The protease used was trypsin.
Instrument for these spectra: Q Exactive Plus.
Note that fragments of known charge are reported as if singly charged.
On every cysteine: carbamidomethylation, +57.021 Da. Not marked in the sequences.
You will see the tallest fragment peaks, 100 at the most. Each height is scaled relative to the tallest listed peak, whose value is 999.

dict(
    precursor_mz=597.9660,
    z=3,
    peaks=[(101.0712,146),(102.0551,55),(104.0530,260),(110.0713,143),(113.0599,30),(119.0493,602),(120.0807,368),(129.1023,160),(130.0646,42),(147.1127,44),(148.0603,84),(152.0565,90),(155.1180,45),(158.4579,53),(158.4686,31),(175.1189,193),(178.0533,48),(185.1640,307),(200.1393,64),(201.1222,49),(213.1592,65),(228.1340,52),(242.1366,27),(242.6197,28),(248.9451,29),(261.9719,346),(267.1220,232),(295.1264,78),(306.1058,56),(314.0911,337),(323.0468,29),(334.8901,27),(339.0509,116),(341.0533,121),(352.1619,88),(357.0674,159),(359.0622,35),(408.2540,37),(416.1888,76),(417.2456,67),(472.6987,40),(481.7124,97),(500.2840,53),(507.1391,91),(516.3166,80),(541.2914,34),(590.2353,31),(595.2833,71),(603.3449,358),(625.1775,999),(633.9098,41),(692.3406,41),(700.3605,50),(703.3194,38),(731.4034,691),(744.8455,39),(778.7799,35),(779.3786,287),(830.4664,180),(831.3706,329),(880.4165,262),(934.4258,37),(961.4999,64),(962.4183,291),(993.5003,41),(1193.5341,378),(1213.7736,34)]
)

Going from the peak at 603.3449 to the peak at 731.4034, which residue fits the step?
Between the peaks lies a gap of 128.0585, matching glutamine (Q), for which the residue mass is 128.0586.

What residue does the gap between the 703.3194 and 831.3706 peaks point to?
The spacing comes out at 128.0512. That corresponds to glutamine (Q), residue mass 128.0586.

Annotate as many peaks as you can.
175.1189,y1
417.2456,y3
516.3166,y4
603.3449,y5
731.4034,y6
830.4664,y7
961.4999,y8
703.3194,b6
352.1619,b6^2+
831.3706,b7
416.1888,b7^2+
962.4183,b8
481.7124,b8^2+
595.2833,b10^2+
102.0551,a1
934.4258,a8
101.0712,imm(Q)
104.0530,imm(M)

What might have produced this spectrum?
ERQTGMQMVQSVLER (high, 99%)

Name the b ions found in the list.
b6, b7, b8 and b10.